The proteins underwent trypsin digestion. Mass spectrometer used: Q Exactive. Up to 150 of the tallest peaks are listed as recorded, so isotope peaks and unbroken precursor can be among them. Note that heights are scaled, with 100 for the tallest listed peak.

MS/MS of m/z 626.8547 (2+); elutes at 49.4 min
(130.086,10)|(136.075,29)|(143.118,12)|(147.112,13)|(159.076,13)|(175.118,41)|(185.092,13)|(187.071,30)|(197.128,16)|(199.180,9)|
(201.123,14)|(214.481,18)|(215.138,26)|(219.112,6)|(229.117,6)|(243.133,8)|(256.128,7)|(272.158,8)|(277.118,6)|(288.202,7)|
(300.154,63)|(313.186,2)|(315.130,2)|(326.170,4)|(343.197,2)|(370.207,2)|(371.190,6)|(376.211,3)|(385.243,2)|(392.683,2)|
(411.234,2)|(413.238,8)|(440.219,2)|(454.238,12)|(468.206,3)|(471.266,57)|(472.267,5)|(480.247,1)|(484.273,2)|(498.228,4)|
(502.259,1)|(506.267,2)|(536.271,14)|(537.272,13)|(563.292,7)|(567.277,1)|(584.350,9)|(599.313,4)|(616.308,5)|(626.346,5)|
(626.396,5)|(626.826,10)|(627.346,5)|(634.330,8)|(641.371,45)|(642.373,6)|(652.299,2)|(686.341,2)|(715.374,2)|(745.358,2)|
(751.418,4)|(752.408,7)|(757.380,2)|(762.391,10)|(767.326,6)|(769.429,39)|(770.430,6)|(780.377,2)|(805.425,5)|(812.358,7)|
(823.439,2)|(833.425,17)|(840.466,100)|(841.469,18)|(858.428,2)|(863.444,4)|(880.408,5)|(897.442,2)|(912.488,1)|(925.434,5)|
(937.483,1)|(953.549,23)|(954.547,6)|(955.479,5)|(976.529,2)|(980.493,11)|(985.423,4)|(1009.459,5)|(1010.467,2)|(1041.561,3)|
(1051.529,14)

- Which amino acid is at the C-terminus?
  The residue is arginine (R).

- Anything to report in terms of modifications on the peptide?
  Negative.

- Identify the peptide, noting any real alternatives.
  DALIAQGIPAQR (confidence 99%)

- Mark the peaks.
  175.12  y1+ +R
471.27  y4+ +PAQ
584.35  y5+ +I
641.37  y6+ +G
769.43  y7+ +Q
840.47  y8+ +A
953.55  y9+ +I
187.07  b2+ +DA
300.15  b3+ +L
413.24  b4+ +I
484.27  b5+ +A
454.24  y4-NH3+
752.41  y7-NH3+
823.44  y8-NH3+
159.08  a2+
272.16  a3+
385.24  a4+
313.19  internal IAQ
370.21  internal IAQG
472.27  y4+ 13C
642.37  y6+ 13C
770.43  y7+ 13C
841.47  y8+ 13C
954.55  y9+ 13C

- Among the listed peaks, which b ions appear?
  b2, b3, b4 and b5.

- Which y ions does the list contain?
  y1, y4, y5, y6, y7, y8 and y9.

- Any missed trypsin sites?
  There are none.